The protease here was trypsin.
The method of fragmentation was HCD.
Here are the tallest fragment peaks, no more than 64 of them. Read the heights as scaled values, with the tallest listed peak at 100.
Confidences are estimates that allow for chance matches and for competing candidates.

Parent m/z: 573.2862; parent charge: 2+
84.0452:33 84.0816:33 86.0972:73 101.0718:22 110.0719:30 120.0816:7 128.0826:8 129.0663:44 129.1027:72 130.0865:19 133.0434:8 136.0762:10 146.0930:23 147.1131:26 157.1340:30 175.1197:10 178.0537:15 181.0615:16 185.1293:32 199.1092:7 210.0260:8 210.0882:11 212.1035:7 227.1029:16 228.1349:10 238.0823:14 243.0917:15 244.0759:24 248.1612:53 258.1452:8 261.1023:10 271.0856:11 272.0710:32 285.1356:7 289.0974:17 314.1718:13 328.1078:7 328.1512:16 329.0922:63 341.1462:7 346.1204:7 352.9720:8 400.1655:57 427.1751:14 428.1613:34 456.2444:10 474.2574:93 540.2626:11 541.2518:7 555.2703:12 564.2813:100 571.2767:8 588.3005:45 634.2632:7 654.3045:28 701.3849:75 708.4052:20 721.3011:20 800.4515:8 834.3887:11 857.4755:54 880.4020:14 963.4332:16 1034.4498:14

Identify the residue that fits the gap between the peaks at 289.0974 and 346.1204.
The separation is 57.0230, consistent with glycine (G) at residue mass 57.0215.

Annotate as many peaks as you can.
| m/z | ion |
|---|---|
| 147.1131 | y1 |
| 248.1612 | y2 |
| 474.2574 | y4 |
| 588.3005 | y5 |
| 701.3849 | y6 |
| 800.4515 | y7 |
| 857.4755 | y8 |
| 289.0974 | b2 |
| 346.1204 | b3 |
| 129.1027 | y1-18 |
| 130.0865 | y1-17 |
| 456.2444 | y4-18 |
| 571.2767 | y5-17 |
| 271.0856 | b2-18 |
| 272.0710 | b2-17 |
| 328.1078 | b3-18 |
| 329.0922 | b3-17 |
| 427.1751 | b4-18 |
| 428.1613 | b4-17 |
| 540.2626 | b5-18 |
| 654.3045 | b6-18 |
| 880.4020 | b8-18 |
| 101.0718 | a1 |
| 261.1023 | a2 |
| 564.2813 | parent-18^2 |
| 199.1092 | internal-PE-28 |
| 212.1035 | internal-NP |
| 227.1029 | internal-PE |
| 228.1349 | internal-IN |
| 328.1512 | internal-PET |
| 341.1462 | internal-NPE |
| 84.0452 | imm(E-18) |
| 84.0816 | imm(K-17) |
| 86.0972 | imm(L/I) |
| 133.0434 | imm(C(cam)) |

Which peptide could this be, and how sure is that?
  QC[+57.0215]GVINPETK, 0.99

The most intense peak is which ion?
m/z 564.2813 is due to parent-18^2, that is, the whole peptide after loss of water.

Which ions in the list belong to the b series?
b2 and b3.